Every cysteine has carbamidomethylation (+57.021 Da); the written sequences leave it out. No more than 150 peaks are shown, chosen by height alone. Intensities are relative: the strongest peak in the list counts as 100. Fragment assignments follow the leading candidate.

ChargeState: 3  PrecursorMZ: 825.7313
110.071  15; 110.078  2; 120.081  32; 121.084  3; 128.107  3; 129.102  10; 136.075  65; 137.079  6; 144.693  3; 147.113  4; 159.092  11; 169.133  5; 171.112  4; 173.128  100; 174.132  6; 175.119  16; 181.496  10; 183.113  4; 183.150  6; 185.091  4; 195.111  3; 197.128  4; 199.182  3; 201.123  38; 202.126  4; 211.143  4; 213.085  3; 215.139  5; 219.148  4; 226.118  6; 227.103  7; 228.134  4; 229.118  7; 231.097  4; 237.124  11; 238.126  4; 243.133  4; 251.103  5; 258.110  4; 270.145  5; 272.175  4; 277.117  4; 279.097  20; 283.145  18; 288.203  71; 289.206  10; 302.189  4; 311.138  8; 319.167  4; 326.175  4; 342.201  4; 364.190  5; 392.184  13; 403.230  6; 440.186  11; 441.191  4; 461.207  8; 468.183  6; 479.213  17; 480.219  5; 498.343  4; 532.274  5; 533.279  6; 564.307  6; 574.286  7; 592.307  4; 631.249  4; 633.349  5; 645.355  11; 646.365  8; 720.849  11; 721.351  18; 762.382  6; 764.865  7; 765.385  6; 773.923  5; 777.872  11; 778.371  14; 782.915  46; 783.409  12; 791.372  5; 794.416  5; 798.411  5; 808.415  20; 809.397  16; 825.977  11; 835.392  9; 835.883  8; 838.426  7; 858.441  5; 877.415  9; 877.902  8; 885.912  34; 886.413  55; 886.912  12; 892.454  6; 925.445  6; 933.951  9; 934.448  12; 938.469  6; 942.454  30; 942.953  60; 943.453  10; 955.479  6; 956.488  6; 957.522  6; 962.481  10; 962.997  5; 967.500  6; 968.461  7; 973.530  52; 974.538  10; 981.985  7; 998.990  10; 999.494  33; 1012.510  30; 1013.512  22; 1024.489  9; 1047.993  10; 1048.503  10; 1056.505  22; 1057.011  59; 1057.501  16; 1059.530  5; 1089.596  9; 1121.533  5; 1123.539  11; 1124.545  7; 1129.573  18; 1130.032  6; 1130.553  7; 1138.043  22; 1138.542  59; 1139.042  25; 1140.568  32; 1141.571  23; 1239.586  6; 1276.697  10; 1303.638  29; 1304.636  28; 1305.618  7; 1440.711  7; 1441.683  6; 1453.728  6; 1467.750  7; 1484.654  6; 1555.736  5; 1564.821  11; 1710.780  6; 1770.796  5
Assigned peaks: y1 (175.119), y2 (288.203), y3 (403.230), y4 (532.274), y5 (645.355), y6 (808.415), y7 (955.479), y8 (1012.510), y9 (1140.568), y10 (1303.638), y11^2+ (720.849), y12^2+ (777.872), y13^2+ (835.392), y14 (1770.796), y14^2+ (885.912), y15^2+ (942.454), y16^2+ (998.990), y17^2+ (1056.505), y18^2+ (1138.043), b2 (201.123), b3 (364.190), b4 (479.213), y7-NH3 (938.469), y9-NH3 (1123.539), y17-NH3^2+ (1047.993), b2-H2O (183.113), b4-H2O (461.207), b5-H2O (574.286), a2 (173.128), internal-LT-H2O (197.128), internal-LT (215.139), internal-DL (229.118), internal-LE (243.133), internal-YD-CO (251.103), internal-YD (279.097), internal-FY-CO (283.145), internal-FY (311.138), internal-DLL (342.201), internal-LYD (392.184), internal-TDNH (468.183), H immonium (110.071), F immonium (120.081), Y immonium (136.075), F immonium iso1 (121.084), Y immonium iso1 (137.079), a2 iso1 (174.132), b2 iso1 (202.126), y2 iso1 (289.206), b4 iso1 (480.219), y11^2+ iso1 (721.351), y12^2+ iso1 (778.371), y14^2+ iso1 (886.413), y14^2+ iso2 (886.912), y15^2+ iso1 (942.953), y15^2+ iso2 (943.453), y7 iso1 (956.488), y8 iso1 (1013.512), y17-NH3^2+ iso1 (1048.503), y9-NH3 iso1 (1124.545), y18^2+ iso1 (1138.542), y18^2+ iso2 (1139.042), y9 iso1 (1141.571), y10 iso1 (1304.636)
Putative peptide: SLYDLLTDNHYQGFYLEDIR (very strong, 99%)
Modified residues: none; Molecular formula: C113H163N27O36; Calculated monoisotopic mass: 2474.1754 Da; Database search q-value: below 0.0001; Protein: Cell-cycle-associated protein kinase CLK, putative (TGME49_224480, S8F0F6); Protein positions: 1419-1438

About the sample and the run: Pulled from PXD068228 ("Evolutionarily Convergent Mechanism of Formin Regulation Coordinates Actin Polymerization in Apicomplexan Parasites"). Organism: Toxoplasma gondii ME49. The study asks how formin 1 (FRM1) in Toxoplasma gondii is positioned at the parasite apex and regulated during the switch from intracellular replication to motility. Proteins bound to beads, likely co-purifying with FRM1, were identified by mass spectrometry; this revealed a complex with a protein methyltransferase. Sample conditions: strain: ME49; extract: in-gel tryptic digest. The protease here was trypsin. Spectra were acquired on Orbitrap Eclipse.